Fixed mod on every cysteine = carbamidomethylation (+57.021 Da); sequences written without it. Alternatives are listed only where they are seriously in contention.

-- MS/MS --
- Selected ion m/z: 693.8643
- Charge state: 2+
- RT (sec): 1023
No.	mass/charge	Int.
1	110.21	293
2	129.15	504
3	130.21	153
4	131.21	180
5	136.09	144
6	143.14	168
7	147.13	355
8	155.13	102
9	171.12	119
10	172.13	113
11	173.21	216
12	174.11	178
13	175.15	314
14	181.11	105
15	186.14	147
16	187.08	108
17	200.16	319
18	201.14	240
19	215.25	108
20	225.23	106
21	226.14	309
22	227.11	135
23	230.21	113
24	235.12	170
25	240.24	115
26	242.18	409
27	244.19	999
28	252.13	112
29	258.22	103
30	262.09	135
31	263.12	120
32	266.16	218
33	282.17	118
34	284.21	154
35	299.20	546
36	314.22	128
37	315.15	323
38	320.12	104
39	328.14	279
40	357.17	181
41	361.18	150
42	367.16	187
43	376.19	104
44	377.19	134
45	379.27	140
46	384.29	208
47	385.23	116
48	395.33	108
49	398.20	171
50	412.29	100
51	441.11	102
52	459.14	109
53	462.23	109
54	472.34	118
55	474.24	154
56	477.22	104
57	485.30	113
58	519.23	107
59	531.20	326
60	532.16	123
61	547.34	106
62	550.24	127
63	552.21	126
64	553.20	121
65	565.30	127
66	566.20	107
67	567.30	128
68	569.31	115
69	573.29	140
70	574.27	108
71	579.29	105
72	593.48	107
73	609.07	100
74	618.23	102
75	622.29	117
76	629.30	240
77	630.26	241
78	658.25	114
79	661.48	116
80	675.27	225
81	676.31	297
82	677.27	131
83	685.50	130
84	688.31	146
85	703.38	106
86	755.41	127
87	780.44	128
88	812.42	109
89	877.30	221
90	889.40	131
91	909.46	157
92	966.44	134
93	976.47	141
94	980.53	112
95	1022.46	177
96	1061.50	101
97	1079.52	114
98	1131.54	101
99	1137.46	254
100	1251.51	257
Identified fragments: 244.19: y2; 129.15: y1-H2O; 147.13: y1; 315.15: b3; 226.14: y2-H2O; 110.21: imm H; 201.14: b2; 173.21: a2; 357.17: y3; 622.29: y5; 485.30: y4; 462.23: b4; 812.42: y6
Peptide call: AENM[Oxidation]LW[Trp->Kynurenin]HKLPK [90%]
Molecular formula: C62H99N17O17S
Mass error: +1.1 ppm
Matched intensity: 22%
Source protein: Bifunctional aldehyde-alcohol dehydrogenase AdhE (adhE, P0A9Q8)
Organism: Escherichia coli

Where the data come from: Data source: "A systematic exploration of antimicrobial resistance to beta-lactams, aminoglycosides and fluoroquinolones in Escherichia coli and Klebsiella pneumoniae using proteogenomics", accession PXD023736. Sample organism: Escherichia coli. The peptides come from proteins digested with trypsin. Acquisition: HCD on Orbitrap Fusion Lumos. Fragment m/z values are accurate only to about 0.5.